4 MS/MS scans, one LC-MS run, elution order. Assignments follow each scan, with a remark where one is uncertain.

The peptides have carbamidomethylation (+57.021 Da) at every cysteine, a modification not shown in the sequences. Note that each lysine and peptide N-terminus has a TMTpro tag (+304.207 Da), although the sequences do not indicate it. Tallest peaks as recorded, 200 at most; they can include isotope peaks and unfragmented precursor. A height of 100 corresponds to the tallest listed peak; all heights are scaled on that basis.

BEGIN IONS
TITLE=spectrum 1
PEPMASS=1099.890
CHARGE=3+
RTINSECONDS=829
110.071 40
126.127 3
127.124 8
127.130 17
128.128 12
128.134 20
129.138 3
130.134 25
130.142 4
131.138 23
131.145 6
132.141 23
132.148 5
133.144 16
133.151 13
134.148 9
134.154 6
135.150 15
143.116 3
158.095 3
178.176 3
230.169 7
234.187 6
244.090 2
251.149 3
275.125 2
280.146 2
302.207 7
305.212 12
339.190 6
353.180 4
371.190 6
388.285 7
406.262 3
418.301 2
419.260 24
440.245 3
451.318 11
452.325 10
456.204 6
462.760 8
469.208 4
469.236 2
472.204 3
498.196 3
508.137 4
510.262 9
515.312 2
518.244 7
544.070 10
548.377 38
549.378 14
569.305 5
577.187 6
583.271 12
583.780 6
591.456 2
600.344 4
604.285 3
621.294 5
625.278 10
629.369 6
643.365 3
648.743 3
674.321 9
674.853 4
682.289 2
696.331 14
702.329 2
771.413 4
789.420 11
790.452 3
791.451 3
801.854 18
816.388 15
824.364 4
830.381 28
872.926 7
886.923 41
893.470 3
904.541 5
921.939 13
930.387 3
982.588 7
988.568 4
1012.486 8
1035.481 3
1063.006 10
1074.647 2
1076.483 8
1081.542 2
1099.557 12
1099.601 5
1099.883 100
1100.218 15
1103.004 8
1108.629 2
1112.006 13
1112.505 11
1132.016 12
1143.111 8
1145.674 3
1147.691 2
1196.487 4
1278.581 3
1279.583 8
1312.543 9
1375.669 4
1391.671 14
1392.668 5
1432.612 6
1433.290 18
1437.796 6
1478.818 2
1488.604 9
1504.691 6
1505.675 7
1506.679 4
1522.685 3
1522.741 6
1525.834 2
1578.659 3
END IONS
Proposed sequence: NPWSMDENLMHISYEAGILENPK via the M+1 peak (confidence 99%)
What each peak is: 110.07 -> H immonium; 126.13 -> tag reporter; 127.12 -> tag reporter; 127.13 -> tag reporter; 128.13 -> tag reporter; 128.13 -> tag reporter; 129.14 -> tag reporter; 130.13 -> tag reporter; 130.14 -> tag reporter; 131.14 -> tag reporter; 131.15 -> tag reporter; 132.14 -> tag reporter; 132.15 -> tag reporter; 133.14 -> tag reporter; 133.15 -> tag reporter; 134.15 -> tag reporter; 134.15 -> tag reporter; 135.15 -> tag reporter; 244.09 -> internal EN; 251.15 -> internal HI; 305.21 -> cleaved tag; 371.19 -> internal EAGI; 419.26 -> b1; 451.32 -> y1; 472.20 -> internal DENL; 548.38 -> y2; 549.38 -> y2 13C; 771.41 -> b4-H2O; 789.42 -> b4; 791.45 -> y4; 830.38 -> b11^2; 886.92 -> b12^2; 904.54 -> y5; 921.94 -> b13-NH3^2; 1035.48 -> b6; 1074.65 -> y7; 1076.48 -> b15^2; 1099.56 -> p^3; 1099.88 -> p^3 13C; 1100.22 -> p^3 13C2; 1103.00 -> b16-H2O^2; 1112.01 -> b16^2; 1112.51 -> b16^2 13C; 1132.02 -> b17-NH3^2; 1145.67 -> y8; 1278.58 -> b8; 1279.58 -> b8 13C; 1391.67 -> b9; 1392.67 -> b9 13C; 1437.80 -> y10; 1504.69 -> b10-H2O; 1505.68 -> b10-NH3; 1506.68 -> b10-NH3 13C; 1522.69 -> b10

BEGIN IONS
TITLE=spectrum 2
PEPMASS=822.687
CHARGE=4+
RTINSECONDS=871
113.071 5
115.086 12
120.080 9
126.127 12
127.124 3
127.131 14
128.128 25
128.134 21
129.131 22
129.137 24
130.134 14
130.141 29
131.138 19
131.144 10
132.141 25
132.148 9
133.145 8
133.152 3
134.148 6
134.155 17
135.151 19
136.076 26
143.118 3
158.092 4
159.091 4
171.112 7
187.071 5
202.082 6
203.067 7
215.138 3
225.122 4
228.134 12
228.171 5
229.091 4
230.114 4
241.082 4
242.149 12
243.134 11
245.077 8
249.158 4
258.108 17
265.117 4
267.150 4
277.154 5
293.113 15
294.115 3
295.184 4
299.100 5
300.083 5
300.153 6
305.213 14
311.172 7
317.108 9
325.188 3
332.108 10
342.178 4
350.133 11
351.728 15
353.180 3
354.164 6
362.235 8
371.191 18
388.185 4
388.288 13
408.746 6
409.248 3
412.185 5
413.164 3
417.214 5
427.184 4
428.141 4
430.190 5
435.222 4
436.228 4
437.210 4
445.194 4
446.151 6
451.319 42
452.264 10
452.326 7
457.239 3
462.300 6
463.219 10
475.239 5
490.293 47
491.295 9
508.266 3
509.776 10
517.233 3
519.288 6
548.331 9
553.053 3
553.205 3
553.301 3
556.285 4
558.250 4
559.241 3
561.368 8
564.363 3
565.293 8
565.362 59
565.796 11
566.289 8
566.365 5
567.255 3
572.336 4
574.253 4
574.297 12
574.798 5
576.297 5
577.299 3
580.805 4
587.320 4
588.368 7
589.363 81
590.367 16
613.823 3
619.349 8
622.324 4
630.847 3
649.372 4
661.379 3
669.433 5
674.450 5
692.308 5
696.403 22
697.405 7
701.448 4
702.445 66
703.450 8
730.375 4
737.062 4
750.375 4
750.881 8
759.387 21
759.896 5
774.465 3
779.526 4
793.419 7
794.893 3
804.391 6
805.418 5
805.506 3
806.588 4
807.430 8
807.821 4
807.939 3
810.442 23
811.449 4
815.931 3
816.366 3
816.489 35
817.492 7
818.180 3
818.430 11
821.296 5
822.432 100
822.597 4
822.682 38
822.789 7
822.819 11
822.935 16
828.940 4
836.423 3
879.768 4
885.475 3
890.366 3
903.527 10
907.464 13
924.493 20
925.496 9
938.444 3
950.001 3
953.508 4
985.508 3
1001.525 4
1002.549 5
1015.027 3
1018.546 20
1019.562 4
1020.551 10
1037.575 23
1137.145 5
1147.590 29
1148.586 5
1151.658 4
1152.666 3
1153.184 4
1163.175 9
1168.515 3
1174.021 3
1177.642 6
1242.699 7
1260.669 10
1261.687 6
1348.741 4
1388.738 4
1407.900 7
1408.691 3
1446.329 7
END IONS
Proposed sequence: GQVLNSDELQ[Deamidated]ELYEGLRLNNMNK via the M+1 peak (confidence 30%); alternatively GQVLNSDELQELYEGLRLNNMNK via the M+2 peak (confidence 30%); alternatively GQVLNSDELQELYEGLRLN[Deamidated]NMNK via the M+1 peak (confidence 25%)
What each peak is (first sequence): 126.13 -> tag reporter; 127.12 -> tag reporter; 127.13 -> tag reporter; 128.13 -> tag reporter; 128.13 -> tag reporter; 129.13 -> tag reporter; 129.14 -> tag reporter; 130.13 -> tag reporter; 130.14 -> tag reporter; 131.14 -> tag reporter; 131.14 -> tag reporter; 132.14 -> tag reporter; 132.15 -> tag reporter; 133.15 -> tag reporter; 133.15 -> tag reporter; 134.15 -> tag reporter; 134.16 -> tag reporter; 135.15 -> tag reporter; 136.08 -> Y immonium; 143.12 -> internal GL-CO; 171.11 -> internal GL; 187.07 -> internal EG; 202.08 -> internal NS; 203.07 -> internal SD; 215.14 -> internal EL-CO; 225.12 -> internal EL-H2O; 228.13 -> internal QV; 229.09 -> internal NN; 243.13 -> internal EL; 245.08 -> internal DE; 249.16 -> internal LY-CO; 265.12 -> internal YE-CO; 277.15 -> internal LY; 293.11 -> internal YE; 294.12 -> internal YE 13C; 299.10 -> internal NSD-H2O; 300.15 -> internal EGL; 305.21 -> cleaved tag; 317.11 -> internal NSD; 332.11 -> internal SDE; 342.18 -> internal LNN; 350.13 -> internal YEG; 362.24 -> b1; 430.19 -> internal LNSD; 445.19 -> internal SDEL; 446.15 -> internal NSDE; 451.32 -> y1; 452.33 -> y1 13C; 462.30 -> a2; 463.22 -> internal LYEG; 490.29 -> b2; 491.30 -> b2 13C; 519.29 -> y6^2; 548.33 -> y2-NH3; 561.37 -> a3; 565.36 -> y2; 566.37 -> y2 13C; 572.34 -> b3-NH3; 589.36 -> b3; 590.37 -> b3 13C; 674.45 -> a4; 696.40 -> y3; 697.41 -> y3 13C; 702.45 -> b4; 703.45 -> b4 13C; 793.42 -> y4-NH3; 810.44 -> y4; 811.45 -> y4 13C; 816.49 -> b5; 817.49 -> b5 13C; 818.18 -> p-NH3^4; 818.43 -> p-NH3^4 13C; 822.43 -> p^4; 822.68 -> p^4 13C; 822.94 -> p^4 13C2; 903.53 -> b6; 907.46 -> y5-NH3; 924.49 -> y5; 925.50 -> y5 13C; 1001.53 -> b7-NH3; 1018.55 -> b7; 1020.55 -> y6-NH3; 1037.58 -> y6; 1147.59 -> b8; 1148.59 -> b8 13C; 1260.67 -> b9

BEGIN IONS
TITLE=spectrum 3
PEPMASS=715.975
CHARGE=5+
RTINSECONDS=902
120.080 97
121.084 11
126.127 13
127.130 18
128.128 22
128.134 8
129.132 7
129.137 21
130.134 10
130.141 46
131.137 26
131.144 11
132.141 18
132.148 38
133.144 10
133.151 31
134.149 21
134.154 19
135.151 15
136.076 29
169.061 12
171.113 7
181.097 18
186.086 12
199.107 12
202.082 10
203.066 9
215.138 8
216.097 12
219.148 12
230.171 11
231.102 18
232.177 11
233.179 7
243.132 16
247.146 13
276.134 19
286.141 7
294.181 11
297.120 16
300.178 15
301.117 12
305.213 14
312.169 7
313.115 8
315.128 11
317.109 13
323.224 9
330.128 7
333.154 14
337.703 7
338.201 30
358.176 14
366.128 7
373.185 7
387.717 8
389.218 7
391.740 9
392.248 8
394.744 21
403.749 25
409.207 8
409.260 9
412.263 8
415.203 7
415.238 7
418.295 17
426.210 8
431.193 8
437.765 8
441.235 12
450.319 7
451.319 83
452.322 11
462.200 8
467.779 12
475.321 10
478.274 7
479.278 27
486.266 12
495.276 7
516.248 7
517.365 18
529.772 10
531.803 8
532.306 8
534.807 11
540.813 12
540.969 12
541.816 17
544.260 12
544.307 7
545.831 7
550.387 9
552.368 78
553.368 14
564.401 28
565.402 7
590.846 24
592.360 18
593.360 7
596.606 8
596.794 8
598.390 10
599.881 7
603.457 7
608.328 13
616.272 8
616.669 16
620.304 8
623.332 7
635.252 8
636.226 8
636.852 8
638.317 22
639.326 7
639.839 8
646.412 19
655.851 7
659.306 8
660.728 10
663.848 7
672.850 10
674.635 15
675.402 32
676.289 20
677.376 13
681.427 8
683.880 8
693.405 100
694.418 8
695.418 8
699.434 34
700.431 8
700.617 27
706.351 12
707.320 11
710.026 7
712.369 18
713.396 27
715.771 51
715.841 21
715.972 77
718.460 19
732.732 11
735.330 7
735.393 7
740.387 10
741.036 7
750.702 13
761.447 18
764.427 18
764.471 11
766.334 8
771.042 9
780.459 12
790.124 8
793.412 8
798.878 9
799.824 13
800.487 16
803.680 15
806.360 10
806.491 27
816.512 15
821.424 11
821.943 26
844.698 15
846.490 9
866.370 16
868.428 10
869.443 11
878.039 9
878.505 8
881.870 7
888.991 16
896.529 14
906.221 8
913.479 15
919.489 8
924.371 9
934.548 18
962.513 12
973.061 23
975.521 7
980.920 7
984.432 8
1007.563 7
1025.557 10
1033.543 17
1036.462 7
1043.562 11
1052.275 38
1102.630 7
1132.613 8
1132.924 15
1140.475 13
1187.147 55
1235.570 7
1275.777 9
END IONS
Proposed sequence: SSLTIQFVEGQFVDSYDPTIENTFTK via the M+1 peak (confidence 90%)
What each peak is: 120.08 -> F immonium; 121.08 -> F immonium 13C; 126.13 -> tag reporter; 127.13 -> tag reporter; 128.13 -> tag reporter; 128.13 -> tag reporter; 129.13 -> tag reporter; 129.14 -> tag reporter; 130.13 -> tag reporter; 130.14 -> tag reporter; 131.14 -> tag reporter; 131.14 -> tag reporter; 132.14 -> tag reporter; 132.15 -> tag reporter; 133.14 -> tag reporter; 133.15 -> tag reporter; 134.15 -> tag reporter; 134.15 -> tag reporter; 135.15 -> tag reporter; 136.08 -> Y immonium; 286.14 -> internal VEG; 297.12 -> internal EGQ-H2O; 305.21 -> cleaved tag; 315.13 -> internal EGQ; 333.15 -> internal GQF; 366.13 -> internal DSY; 389.22 -> internal IQF; 391.74 -> y4-H2O^2; 392.25 -> b1; 441.24 -> internal PTIE; 451.32 -> y1; 452.32 -> y1 13C; 462.20 -> internal EGQF; 479.28 -> b2; 552.37 -> y2; 553.37 -> y2 13C; 592.36 -> b3; 593.36 -> b3 13C; 675.40 -> b4-H2O; 681.43 -> y3-H2O; 693.41 -> b4; 699.43 -> y3; 700.43 -> y3 13C; 712.37 -> p-NH3^5; 715.77 -> p^5; 715.97 -> p^5 13C; 735.39 -> y10^2; 800.49 -> y4; 806.49 -> b5; 934.55 -> b6; 1025.56 -> y6-H2O; 1043.56 -> y6

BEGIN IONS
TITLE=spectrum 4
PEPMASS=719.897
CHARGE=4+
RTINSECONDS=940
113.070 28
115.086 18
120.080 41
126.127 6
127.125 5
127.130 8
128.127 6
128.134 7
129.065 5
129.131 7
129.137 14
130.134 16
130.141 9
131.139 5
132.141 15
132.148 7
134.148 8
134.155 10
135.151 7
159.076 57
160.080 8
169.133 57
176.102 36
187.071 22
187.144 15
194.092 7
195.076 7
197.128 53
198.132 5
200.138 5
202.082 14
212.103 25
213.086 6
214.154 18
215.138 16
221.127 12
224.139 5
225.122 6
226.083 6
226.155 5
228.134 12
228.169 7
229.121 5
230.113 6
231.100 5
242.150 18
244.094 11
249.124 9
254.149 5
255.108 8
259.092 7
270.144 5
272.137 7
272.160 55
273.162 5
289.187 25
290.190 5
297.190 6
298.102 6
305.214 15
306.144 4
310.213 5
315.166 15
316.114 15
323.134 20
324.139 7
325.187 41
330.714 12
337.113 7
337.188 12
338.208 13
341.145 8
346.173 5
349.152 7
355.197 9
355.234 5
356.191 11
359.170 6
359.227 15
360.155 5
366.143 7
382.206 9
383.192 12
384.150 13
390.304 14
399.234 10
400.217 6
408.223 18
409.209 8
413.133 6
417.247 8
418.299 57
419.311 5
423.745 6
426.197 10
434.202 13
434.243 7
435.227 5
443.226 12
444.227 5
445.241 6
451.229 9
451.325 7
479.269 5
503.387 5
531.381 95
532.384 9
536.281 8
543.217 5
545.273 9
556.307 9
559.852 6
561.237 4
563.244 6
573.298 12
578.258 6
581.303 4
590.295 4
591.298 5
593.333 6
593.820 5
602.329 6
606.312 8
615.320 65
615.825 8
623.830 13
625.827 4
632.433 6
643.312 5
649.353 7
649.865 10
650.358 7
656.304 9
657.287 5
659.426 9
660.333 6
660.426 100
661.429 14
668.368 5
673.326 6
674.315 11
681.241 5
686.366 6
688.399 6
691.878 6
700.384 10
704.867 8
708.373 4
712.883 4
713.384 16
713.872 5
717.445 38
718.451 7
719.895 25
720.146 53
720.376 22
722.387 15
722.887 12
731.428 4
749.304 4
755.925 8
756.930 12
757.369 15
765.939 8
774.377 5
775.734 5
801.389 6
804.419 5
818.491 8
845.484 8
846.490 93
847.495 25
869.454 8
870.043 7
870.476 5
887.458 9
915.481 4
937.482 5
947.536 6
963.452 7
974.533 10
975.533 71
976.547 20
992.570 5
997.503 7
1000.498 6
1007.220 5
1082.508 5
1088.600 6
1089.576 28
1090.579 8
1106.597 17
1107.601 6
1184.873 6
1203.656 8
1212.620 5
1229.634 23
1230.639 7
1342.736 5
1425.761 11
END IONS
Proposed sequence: LIESAEELIRDGRYTDATSK via the M+1 peak (confidence 50%)
What each peak is: 126.13 -> tag reporter; 127.13 -> tag reporter; 127.13 -> tag reporter; 128.13 -> tag reporter; 128.13 -> tag reporter; 129.13 -> tag reporter; 129.14 -> tag reporter; 130.13 -> tag reporter; 130.14 -> tag reporter; 131.14 -> tag reporter; 132.14 -> tag reporter; 132.15 -> tag reporter; 134.15 -> tag reporter; 134.16 -> tag reporter; 135.15 -> tag reporter; 305.21 -> cleaved tag; 390.30 -> a1; 418.30 -> b1; 451.33 -> y1; 503.39 -> a2; 531.38 -> b2; 532.38 -> b2 13C; 536.28 -> y7-H2O^2; 615.32 -> y19^4; 632.43 -> a3; 660.43 -> b3; 661.43 -> b3 13C; 818.49 -> b5; 947.54 -> b6; 975.53 -> b14^2; 1089.58 -> y7; 1090.58 -> y7 13C; 1229.63 -> y19^2

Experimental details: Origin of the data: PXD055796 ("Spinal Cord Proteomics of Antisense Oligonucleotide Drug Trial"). Species sampled: Homo sapiens. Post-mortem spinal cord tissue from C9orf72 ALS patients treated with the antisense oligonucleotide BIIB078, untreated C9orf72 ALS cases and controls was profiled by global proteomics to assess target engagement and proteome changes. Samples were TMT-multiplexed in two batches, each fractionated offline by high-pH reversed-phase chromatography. Sample conditions: run type: fraction series; material: spinal cord tissue; extract: high-pH reversed-phase peptide fraction; fraction: 86. The sample was digested using trypsin. The mass spectrometer used was Orbitrap Astral, with HCD as the fragmentation method.